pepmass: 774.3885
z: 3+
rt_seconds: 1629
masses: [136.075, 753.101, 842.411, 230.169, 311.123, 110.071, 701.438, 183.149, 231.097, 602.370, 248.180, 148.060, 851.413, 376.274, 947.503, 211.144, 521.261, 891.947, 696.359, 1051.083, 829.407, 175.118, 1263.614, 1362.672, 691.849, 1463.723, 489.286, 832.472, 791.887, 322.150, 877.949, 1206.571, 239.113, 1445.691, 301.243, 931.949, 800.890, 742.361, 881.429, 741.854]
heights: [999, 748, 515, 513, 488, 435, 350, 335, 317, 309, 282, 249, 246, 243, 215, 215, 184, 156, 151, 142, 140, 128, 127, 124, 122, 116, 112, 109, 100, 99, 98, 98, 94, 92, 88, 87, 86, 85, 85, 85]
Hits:
1) (+229.16)-TTGIVMDSGDGVTHTVPIYE 99%
Modified residues: a TMT 6/10/11-plex tag on the N-terminus
Chemical formula: C98[13C]4H162N23[15N]O35S
Calculated mass: 2320.1460 Da
Matched intensity: 67%
Bonds covered: 14 of 19
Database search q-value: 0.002
Termini: one end was not made by the enzyme
Order taken from the database: T1-G3, S8-D10, P17-I18
Fragment ions:
y1+: 148.060
y2+: 311.123
y4+: 521.261
b3+: 489.286
b4+: 602.370
b5+: 701.438
b6+: 832.472
b7+: 947.503
b10+: 1206.571
b11+: 1263.614
b12+: 1362.672
b13+: 1463.723
b14++: 800.890
b15++: 851.413
b14-H2O++: 791.887
b15-H2O++: 842.411
b16-H2O++: 891.947
internal-PI-CO: 183.149
internal-PI: 211.144
internal-TH: 239.113
imm H: 110.071
imm Y: 136.075
whole tag: 230.169

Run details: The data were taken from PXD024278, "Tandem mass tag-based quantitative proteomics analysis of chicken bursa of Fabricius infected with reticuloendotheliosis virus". The sample comes from Gallus gallus. Sample conditions: strain: specific-pathogen-free chicken; material: bursa of Fabricius; fraction: 5. Cleaved with trypsin. Tandem mass spectra were obtained on Q Exactive Plus by means of HCD fragmentation.